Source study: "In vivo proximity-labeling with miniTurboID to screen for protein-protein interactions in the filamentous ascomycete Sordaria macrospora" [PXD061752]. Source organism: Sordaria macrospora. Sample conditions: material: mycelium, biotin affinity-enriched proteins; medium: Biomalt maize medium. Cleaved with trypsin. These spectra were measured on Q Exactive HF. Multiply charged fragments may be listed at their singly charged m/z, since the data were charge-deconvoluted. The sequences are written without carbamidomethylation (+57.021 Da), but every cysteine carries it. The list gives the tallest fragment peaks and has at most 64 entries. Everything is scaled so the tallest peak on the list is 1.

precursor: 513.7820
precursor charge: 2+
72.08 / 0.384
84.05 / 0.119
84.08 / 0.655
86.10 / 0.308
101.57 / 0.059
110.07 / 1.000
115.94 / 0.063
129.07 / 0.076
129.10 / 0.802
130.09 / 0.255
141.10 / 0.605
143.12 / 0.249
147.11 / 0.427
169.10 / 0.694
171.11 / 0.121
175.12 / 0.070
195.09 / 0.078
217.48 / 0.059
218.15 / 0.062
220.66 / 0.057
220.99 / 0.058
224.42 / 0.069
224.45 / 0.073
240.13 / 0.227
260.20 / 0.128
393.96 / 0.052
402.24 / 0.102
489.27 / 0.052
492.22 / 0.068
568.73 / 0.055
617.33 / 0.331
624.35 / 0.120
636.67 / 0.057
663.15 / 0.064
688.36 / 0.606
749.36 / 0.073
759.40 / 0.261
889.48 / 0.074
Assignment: VAPAAGASPSAK
Assignment confidence: confident, 99%
PTMs: none; Formula: C44H75N13O15; Intensity explained: 53%; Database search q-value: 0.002; Source protein: Nucleoporin POM33 (SMACR_00774, A0A8S8ZVA8); Location: 147-158; Observed mass: 1025.549 Da
Fragment ions: y1 +K (147.11), y2 +A (218.15), y4 +PS (402.24), y5 +S (489.27), y7 +GA (617.33), y8 +A (688.36), y9 +A (759.40), b2 +VA (171.11), y1-H2O (129.10), y1-NH3 (130.09), a2 (143.12), int APA (240.13), immonium V (72.08), immonium K-NH3 (84.08)